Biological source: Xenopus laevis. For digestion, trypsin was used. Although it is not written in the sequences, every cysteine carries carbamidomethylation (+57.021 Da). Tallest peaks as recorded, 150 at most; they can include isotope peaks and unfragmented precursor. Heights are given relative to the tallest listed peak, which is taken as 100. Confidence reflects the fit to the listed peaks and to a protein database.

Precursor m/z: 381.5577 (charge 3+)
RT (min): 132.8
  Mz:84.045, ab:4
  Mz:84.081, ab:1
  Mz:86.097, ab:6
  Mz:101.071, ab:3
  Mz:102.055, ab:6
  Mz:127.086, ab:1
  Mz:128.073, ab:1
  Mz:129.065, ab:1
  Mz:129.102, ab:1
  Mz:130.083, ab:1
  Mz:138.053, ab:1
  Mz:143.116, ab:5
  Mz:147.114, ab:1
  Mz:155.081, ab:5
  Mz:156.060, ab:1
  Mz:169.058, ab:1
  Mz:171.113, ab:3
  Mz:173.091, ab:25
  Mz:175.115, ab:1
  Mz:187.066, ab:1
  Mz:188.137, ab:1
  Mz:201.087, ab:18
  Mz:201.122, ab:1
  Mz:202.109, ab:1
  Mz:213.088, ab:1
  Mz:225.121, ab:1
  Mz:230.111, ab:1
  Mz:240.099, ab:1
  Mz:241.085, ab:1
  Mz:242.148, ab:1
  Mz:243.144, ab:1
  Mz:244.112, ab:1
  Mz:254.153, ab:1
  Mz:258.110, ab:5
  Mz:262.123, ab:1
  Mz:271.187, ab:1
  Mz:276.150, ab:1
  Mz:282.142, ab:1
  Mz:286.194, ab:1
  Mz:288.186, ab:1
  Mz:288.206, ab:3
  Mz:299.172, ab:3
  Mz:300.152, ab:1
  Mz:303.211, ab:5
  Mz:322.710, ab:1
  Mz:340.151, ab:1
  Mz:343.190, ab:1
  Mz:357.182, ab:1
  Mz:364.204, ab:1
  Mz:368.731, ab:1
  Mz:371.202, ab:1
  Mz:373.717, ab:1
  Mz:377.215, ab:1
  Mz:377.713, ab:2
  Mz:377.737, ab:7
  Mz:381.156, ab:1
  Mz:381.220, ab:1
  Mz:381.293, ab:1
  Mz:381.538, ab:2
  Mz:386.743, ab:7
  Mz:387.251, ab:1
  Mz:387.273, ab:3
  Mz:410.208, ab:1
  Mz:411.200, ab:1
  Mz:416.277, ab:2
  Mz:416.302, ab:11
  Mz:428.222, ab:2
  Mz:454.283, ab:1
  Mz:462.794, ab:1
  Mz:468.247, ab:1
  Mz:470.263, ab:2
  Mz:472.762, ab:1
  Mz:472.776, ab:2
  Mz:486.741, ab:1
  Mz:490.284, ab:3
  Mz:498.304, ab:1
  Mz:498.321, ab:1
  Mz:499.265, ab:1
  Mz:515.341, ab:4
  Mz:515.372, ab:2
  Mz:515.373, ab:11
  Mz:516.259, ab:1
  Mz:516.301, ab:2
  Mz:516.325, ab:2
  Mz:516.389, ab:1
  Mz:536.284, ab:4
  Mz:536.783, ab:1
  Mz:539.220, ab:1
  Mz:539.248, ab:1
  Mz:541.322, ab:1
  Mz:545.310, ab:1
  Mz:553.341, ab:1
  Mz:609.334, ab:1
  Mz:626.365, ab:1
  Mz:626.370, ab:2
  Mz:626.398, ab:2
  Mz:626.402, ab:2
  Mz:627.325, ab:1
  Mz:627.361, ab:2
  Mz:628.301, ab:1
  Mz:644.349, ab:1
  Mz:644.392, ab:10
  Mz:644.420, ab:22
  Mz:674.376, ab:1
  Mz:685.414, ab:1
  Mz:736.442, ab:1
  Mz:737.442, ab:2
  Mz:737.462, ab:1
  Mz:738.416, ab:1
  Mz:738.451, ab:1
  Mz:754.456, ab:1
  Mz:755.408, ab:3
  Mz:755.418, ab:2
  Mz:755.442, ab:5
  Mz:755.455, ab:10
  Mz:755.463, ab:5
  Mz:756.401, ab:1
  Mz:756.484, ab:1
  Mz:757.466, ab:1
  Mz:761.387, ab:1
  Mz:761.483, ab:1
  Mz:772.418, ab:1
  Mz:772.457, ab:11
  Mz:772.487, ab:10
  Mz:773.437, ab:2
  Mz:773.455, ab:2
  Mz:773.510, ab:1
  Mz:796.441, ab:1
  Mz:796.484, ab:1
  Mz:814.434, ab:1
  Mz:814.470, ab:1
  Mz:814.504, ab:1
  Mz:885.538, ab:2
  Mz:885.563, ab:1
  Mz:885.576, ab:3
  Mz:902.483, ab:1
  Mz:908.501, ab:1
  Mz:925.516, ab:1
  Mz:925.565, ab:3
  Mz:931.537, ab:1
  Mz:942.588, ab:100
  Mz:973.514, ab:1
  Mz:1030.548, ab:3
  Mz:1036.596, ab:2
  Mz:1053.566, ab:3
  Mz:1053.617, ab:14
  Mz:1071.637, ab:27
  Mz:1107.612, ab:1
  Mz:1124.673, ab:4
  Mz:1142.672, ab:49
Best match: AEGLQEVIRK - 99%
Modified residues: none | Elemental formula: C49H87N15O16 | Theoretical neutral mass: 1141.6455 Da | Precursor mass error: +5.0 ppm | Intensity explained: 69% | Backbone bonds with an ion: 9 of 9 | Residues the ladder does not order: none
Peak identities: imm E-H2O 84.045, imm K-NH3 84.081, imm L/I 86.097, imm Q 101.071, imm E 102.055, y1-H2O 129.102, y1-NH3 130.083, GL-CO internal 143.116, y1 147.114, GL internal 171.113, a2 173.091, b2 201.087, a3 230.111, b3-H2O 240.099, LQ internal 242.148, b3 258.110, y2-NH3 286.194, GLQ internal 299.172, y2 303.211, y5 2+ 322.710, QEV internal 357.182, b4 371.202, y6-H2O 2+ 377.737, y6 2+ 386.743, y6 2+ iso1 387.251, y3 416.302, EGLQ internal 428.222, y8-H2O 2+ 462.794, LQEV internal 470.263, b9-NH3 2+ 490.284, EVIR internal 498.304, b5 499.265, y4 515.372, y5-H2O 626.398, b6 628.301, y5 644.420, y6-H2O 754.456, y6-NH3 755.442, y6 772.457, y6 iso1 773.455, y7 885.538, y8-NH3 925.565, y8 942.588, y9-H2O 1053.617, y9 1071.637, precursor 1142.672